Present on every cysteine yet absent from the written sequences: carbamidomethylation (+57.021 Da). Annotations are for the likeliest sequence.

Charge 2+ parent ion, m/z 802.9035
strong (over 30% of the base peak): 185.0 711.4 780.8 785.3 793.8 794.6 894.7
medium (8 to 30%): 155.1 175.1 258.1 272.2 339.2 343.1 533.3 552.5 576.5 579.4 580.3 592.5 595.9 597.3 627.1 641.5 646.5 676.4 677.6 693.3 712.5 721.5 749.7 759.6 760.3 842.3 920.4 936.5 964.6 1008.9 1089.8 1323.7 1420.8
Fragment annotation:
- precursor-H2O++, 793.8
- b5, 711.4
- y1, 185.0
- y8, 894.7
- y9, 1008.9
- y11, 1323.7
- b8, 964.6
- b4, 597.3
- b4-H2O, 579.4
- b5-H2O, 693.3
- b12, 1420.8
- y5, 641.5
- b5 isotope, 712.5
- a8, 936.5
- b9++, 533.3
Peptide matches:
1. R(+10)DWENPGVTQLNR(+10)	high
Mods: a heavy SILAC label on R1 and a heavy SILAC label on R13
Share of listed intensity explained: 47%
Bonds covered: 6 of 12
From protein: Beta-galactosidase (lacZ, P00722)
Residues: 15-27
Organism: Escherichia coli
Stretches of unproven order: R1-D2, W3-E4, P6-V8, Q10-N12

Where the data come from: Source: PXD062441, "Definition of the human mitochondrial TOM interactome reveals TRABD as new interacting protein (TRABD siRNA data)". Biological source: Homo sapiens. Digested with trypsin. Peptides were fragmented with HCD and the spectra were recorded on Orbitrap Ascend. Fragments were measured at unit resolution, so match them within 0.5 m/z.